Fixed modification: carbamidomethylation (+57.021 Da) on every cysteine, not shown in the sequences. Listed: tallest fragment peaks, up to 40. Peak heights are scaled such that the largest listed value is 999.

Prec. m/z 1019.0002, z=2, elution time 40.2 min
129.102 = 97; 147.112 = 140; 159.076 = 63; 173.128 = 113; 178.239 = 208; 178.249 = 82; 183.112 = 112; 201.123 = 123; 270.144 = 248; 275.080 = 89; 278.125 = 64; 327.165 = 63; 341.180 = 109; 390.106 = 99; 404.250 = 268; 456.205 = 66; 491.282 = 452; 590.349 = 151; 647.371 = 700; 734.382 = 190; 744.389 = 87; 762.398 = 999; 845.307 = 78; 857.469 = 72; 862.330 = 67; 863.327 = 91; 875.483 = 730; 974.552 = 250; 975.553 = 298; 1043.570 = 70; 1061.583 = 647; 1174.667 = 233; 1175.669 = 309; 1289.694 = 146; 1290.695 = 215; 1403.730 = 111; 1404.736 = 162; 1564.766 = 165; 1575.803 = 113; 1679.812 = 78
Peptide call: VTSANCNDLSVIDGVSGTVK isolated at M+1
Assignment confidence: highly likely
Mods: only the fixed ones; Calculated mass: 2034.9892 Da; Share of listed intensity explained: 88%; Observed mass: 2035.986 Da (M+1 peak)
Peak identities:
- y8, 762.398
- y9, 875.483
- y7, 647.371
- y11, 1061.583
- y5, 491.282
- y12 isotope, 1175.669
- y10 isotope, 975.553
- y4, 404.250
- y10, 974.552
- b3-H2O, 270.144
- y12, 1174.667
- y13 isotope, 1290.695
- y14 isotope, 1404.736
- y6, 590.349
- y13, 1289.694
- y1, 147.112
- b2, 201.123
- a2, 173.128
- b2-H2O, 183.112
- y14, 1403.730
- b4-H2O, 341.180
- int CND, 390.106
- y1-H2O, 129.102
- b8 isotope, 863.327
- int NC, 275.080
- y8-H2O, 744.389
- b8-NH3, 845.307
- y9-H2O, 857.469
- y11-H2O, 1043.570
- b8, 862.330
- b5-NH3, 456.205
- int SA, 159.076

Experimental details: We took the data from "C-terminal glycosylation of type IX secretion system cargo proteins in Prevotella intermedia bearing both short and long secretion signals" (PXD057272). The sample was prepared from Prevotella intermedia ATCC 25611 = DSM 20706. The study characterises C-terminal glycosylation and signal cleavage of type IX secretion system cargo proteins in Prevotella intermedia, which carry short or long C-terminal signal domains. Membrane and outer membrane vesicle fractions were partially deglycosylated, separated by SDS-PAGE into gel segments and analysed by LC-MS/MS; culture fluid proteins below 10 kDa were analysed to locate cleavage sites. Conditions of this sample: strain: ATCC 25611; medium: brain-heart infusion and tryptic soy broth with hemin, vitamin K and cysteine; time: 24 h growth. Enzymatic digestion was performed using trypsin. Mass spectrometer: Orbitrap Fusion Lumos. Fragmentation method: HCD.